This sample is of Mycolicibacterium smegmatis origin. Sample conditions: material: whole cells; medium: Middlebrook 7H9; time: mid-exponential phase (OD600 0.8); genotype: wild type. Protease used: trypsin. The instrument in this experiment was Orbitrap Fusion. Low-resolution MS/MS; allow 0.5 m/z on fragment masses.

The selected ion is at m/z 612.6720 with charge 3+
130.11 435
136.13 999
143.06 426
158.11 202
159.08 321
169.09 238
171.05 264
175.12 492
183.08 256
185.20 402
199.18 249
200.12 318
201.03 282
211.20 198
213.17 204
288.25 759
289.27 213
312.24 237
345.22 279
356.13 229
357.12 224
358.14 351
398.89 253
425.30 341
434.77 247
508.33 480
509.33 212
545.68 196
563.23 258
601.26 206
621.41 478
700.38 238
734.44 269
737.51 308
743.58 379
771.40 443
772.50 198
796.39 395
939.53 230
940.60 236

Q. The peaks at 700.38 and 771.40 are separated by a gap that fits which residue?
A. Difference 71.02, in line with alanine (A) (residue mass 71.04).

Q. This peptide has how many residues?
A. 16 residues long.

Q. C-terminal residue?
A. Arginine, written R.

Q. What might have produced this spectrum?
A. TLRDDVAPAYLLYVAR
Assignment confidence: 99%

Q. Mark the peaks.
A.
m/z 136.13: imm Y
m/z 175.12: y1
m/z 508.33: y4
m/z 621.41: y5
m/z 771.40: b7
m/z 796.39: b14²⁺
m/z 737.51: b13-H2O²⁺
m/z 345.22: y3
m/z 734.44: y6
m/z 434.77: b8²⁺
m/z 700.38: b6
m/z 939.53: b9
m/z 509.33: y4 iso1
m/z 601.26: b5
m/z 158.11: y1-NH3
m/z 772.50: b7 iso1

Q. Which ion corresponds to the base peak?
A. mz=136.13; ion=imm Y; description=the immonium ion of tyrosine

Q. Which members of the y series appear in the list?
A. y1, y3, y4, y5 and y6.

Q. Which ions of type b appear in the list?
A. b5, b6, b7, b8, b9 and b14.